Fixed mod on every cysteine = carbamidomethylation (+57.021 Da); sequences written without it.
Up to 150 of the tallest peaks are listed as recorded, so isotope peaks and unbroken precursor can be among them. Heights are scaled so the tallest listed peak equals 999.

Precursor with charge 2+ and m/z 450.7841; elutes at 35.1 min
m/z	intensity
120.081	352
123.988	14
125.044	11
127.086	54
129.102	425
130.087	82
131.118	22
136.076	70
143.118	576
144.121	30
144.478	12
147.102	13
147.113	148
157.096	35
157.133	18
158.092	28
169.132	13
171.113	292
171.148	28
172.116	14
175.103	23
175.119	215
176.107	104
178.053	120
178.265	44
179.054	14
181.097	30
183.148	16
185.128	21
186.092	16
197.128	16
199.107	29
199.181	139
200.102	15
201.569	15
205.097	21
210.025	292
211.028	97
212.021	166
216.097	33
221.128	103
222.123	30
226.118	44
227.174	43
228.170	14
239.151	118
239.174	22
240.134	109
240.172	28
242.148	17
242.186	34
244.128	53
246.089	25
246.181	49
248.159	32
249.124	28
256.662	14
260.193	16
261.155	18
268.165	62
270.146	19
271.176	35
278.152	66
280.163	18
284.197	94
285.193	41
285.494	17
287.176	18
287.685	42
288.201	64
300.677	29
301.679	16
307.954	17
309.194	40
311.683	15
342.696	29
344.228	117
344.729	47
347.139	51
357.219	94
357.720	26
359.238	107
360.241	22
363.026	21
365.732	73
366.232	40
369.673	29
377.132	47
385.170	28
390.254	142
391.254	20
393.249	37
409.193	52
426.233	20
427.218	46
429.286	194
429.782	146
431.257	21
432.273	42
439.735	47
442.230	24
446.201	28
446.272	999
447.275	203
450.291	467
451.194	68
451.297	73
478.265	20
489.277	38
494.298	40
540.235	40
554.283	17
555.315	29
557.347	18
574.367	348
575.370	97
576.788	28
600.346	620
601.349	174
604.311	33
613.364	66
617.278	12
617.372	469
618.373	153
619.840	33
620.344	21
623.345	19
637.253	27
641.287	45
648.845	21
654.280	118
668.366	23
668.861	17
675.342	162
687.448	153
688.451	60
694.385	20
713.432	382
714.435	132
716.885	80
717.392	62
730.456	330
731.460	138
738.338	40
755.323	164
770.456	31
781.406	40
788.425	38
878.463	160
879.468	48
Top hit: GLIK(carb)SAIR
Probability correct: 0.90
Modifications: carbamylation on K4 | Elemental formula: C39H73N13O11 | Intensity explained: 44% | Cleavages seen: 6 of 7 | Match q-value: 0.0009 | Species: Mus musculus | Observed mass: 899.554 Da
Matched peaks: y4 446.272; y5-17 600.346; a2 143.118; y5 617.372; y6-17 713.432; y6 730.456; b2 171.113; y1 175.119; y4+i 447.275; y5-17+i 601.349; y5+i 618.373; internal-LI-28 199.181; y6+i 731.460; y6-17+i 714.435; y3 359.238; y6-17^2 357.219; b3 284.197; y6^2 365.732; b6 613.364; y2 288.201; internal-LI 227.174; internal-IK(carb) 285.193; y6^2+i 366.232; y2-17 271.176; a2+i 144.121; y5-17^2 300.677; y1-17 158.092; y6-17^2+i 357.720; y3+i 360.241; internal-AI 185.128; internal-AI-28 157.133; b2+i 172.116

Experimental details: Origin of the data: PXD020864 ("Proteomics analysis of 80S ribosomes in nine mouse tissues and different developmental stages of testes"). Biological source: Mus musculus. 80S monosomes isolated; proteins extracted in urea buffer, trypsin digested, desalted on tC18 Sep-Pak; nanoLC (Easy-nLC 1200, PepMap C18 trap and 25 cm analytical column) coupled to Orbitrap Fusion Lumos. Conditions of this sample: material: kidney; time: adult; extract: 80S ribosome (monosome) proteins. Digestion: trypsin. Instrument used: Orbitrap Fusion Lumos. Fragmentation used: HCD.